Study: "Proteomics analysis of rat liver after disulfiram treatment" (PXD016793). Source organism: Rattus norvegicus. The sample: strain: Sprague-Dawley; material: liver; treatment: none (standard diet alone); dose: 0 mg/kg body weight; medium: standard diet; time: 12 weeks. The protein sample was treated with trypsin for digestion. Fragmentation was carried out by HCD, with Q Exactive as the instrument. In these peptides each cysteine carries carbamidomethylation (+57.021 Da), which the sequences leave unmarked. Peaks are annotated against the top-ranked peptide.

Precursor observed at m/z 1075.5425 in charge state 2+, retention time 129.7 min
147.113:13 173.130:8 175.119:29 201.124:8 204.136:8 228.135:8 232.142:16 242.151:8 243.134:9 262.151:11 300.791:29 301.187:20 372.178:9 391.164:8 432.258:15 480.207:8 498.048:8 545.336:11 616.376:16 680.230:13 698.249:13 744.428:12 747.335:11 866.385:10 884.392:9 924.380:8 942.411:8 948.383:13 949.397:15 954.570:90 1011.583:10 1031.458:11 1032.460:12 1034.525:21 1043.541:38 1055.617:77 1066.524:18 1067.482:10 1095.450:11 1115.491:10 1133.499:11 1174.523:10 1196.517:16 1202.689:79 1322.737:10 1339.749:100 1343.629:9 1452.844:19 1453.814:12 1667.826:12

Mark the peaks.
175.119 = y1 +R; 262.151 = y2 +S; 432.258 = y4 +GL; 545.336 = y5 +L; 616.376 = y6 +A; 744.428 = y7 +Q; 954.570 = y9 +PL; 1055.617 = y10 +T; 1202.689 = y11 +F; 1339.749 = y12 +H; 1452.844 = y13 +I; 698.249 = b6; 948.383 = b8 +IH; 1095.450 = b9 +F; 1196.517 = b10 +T; 1322.737 = y12-NH3; 680.230 = b6-H2O; 747.335 = b7-CH4SO; 884.392 = b8-CH4SO; 1031.458 = b9-CH4SO; 1043.541 = p-CH4SO²⁺; 1066.524 = p-H2O²⁺; 173.130 = int(LS-CO); 201.124 = int(LS); 242.151 = int(LQ); 1032.460 = b9-CH4SO isotope

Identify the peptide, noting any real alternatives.
ESGYNM[Oxidation]IHFTPLQALGLSR
Certainty: confident, 99%

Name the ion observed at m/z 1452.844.
The annotation at m/z 1452.844 is y13, which stands for the last 13 residues (IHFTPLQALGLSR), charge 1+.

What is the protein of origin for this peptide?
Glycogen debranching enzyme (Agl, A6HVA9), residues 152 to 170.

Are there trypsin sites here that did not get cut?
It has none.